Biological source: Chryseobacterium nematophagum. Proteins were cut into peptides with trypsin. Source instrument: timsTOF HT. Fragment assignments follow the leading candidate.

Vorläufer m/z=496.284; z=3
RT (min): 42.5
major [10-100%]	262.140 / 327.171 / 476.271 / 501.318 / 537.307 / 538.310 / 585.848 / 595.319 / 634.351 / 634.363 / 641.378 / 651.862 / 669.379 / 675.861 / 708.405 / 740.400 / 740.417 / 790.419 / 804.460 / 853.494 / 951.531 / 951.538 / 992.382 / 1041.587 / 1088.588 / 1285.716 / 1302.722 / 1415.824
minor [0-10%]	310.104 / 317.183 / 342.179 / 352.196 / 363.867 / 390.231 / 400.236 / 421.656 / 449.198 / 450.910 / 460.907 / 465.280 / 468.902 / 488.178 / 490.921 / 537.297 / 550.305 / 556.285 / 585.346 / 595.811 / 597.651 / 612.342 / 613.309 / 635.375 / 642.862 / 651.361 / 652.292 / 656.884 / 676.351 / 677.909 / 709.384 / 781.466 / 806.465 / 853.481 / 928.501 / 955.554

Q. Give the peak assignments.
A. y11 (1302.722), y5 (634.351), y11^2 (651.862), y9 (1088.588), y7 (804.460), y12 (1415.824), y10^2 (595.319), b8 (853.494), int. PFKK (501.318), b7 (740.417), y11-17 (1285.716), y8^2 (476.271), y8 (951.531), y2 (262.140), y4 (537.307), y12^2 (708.405), y3 (390.231), y11-18^2 (642.862), int. LLTH (465.280), int. LTH (352.196)

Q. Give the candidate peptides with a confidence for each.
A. ALLTHFGLPFKKN(+0.98) - confident